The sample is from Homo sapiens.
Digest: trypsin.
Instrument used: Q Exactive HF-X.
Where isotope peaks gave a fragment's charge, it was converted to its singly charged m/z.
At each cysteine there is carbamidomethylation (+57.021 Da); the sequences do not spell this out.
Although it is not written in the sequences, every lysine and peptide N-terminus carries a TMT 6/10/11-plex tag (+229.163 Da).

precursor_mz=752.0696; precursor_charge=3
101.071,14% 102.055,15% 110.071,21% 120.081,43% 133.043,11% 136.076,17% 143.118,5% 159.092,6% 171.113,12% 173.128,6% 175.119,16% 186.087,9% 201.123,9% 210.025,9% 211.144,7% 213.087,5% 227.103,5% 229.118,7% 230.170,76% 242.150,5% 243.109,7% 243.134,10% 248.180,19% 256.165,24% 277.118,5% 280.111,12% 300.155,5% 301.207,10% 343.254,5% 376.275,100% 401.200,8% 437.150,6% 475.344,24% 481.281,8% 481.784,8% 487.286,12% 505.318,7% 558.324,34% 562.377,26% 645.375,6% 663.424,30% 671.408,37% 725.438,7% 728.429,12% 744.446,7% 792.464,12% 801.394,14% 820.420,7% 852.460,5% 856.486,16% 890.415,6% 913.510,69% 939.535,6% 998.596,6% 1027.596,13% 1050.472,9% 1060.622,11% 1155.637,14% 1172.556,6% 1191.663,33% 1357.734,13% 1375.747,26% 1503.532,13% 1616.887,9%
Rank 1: AWALGQGLECFETSVK
Confidence in the match: secure
Mods: only the fixed ones | Calculated mass: 2253.1869 Da | Precursor error: +0.0 ppm | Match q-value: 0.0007 | Organism: Homo sapiens | Precursor neutral mass: 2253.187 Da
Explained peaks:
101.071  immonium Q
102.055  immonium E
120.081  immonium F
133.043  immonium C(cam)
143.118  int(LG-CO)
159.092  immonium W
171.113  int(LG)
186.087  int(GQ)
230.170  cleaved tag
242.150  int(ALG)
243.109  int(GQG)
243.134  int(LE)
277.118  int(FE)
300.155  int(GLE)
301.207  b1+
376.275  y1+
437.150  int(ECF)
475.344  y2+
487.286  b2+
558.324  b3+
562.377  y3+
663.424  y4+
671.408  b4+
728.429  b5+
792.464  y5+
856.486  b6+
913.510  b7+
939.535  y6+
1155.637  b9+